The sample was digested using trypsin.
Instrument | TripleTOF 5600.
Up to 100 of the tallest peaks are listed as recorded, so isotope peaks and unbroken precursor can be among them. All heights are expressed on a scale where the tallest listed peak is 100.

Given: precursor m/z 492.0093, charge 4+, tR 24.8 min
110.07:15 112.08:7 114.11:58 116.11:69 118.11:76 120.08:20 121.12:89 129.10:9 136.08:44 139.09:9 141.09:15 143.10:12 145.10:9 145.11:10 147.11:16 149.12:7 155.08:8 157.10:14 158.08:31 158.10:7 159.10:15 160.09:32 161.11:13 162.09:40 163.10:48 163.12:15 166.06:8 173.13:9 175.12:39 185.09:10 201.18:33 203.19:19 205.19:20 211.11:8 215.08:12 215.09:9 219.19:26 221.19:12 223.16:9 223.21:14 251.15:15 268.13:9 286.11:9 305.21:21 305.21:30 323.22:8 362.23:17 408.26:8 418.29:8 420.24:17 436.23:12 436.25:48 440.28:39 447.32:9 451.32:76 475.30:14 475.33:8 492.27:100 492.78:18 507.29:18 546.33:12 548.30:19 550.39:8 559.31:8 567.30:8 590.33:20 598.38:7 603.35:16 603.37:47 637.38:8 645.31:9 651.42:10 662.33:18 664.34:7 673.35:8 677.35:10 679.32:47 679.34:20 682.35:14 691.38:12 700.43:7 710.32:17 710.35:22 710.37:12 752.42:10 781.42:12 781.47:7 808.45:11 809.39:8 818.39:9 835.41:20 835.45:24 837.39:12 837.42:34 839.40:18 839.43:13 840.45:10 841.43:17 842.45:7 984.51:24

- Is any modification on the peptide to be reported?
  Yes, modified as follows: an iTRAQ 8-plex tag on the N-terminus and an iTRAQ 8-plex tag on K12.

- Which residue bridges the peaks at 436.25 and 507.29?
  The difference is 71.04, which corresponds to alanine (A), residue mass 71.04.

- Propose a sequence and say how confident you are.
  - [iTRAQ8plex]-MATTVNYQDGEK[iTRAQ8plex]: 99%

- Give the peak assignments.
  451.32 = y1; 637.38 = y3; 752.42 = y4; 679.34 = y9 2+; 436.25 = b1; 507.29 = b2; 808.45 = b5; 590.33 = b3-H2O; 691.38 = b4-H2O; 408.26 = a1; 136.08 = immonium Y; 305.21 = intact tag; 114.11 = tag reporter; 116.11 = tag reporter; 118.11 = tag reporter; 121.12 = tag reporter

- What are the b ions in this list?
  b1, b2 and b5.

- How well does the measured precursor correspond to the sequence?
  Referenced to the computed m/z of 492.0106, the error is -2.7 ppm.

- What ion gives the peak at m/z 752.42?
  The ion at m/z 752.42 is y4, corresponding to the last 4 residues (DGEK), charge 1+.

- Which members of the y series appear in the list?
  y1, y3, y4 and y9.